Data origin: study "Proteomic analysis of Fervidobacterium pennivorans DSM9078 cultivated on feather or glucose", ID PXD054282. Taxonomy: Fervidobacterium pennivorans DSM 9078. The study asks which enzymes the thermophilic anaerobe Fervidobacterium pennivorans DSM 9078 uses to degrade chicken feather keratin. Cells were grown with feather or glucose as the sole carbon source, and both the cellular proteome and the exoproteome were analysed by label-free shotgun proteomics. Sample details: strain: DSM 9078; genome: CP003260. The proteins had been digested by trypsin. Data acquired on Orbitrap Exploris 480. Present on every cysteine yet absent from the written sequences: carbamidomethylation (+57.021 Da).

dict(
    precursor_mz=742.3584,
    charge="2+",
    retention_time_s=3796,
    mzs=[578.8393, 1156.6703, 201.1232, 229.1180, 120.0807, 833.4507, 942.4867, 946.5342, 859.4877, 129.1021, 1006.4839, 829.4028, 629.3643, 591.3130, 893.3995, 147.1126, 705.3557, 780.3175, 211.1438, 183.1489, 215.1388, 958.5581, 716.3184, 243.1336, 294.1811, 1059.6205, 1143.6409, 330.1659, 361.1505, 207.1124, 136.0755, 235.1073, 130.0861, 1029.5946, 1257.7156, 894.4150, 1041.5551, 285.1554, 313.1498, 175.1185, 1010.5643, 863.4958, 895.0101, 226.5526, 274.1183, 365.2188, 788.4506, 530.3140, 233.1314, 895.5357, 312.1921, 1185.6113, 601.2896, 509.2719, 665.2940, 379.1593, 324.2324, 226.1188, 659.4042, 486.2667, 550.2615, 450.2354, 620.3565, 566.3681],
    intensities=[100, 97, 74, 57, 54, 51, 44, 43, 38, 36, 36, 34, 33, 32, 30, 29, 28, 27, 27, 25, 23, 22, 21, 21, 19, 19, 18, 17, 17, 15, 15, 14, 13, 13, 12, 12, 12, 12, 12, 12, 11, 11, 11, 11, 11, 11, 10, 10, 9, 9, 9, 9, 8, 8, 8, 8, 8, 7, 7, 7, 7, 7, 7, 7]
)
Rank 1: FSGSVLIDDEVM(+15.99)R - 99%
Molecular formula: C63H102N16O23S | Monoisotopic mass: 1482.7024 Da | Cleavages seen: 8 of 12 | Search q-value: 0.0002 | Protein: Acetate kinase (ackA, H9UAT5) | Position in protein: 98-110 | Species: Fervidobacterium pennivorans | Stretches of unproven order: F1-S2, G3-S4, E10-M12
Ions assigned: imm(F) 120.08; y1 175.12; a2 207.11; b2 235.11; b3-H2O 274.12; b4-H2O 361.15; b4 379.16; y4-CH4SO 486.27; y4 550.26; b6 591.31; y5-CH4SO 601.29; y5 665.29; y6-CH4SO 716.32; y6 780.32; y7-CH4SO 829.40; y7 893.40; y8-CH4SO 942.49; y8 1006.48; y9-CH4SO 1041.56; y11-CH4SO 1185.61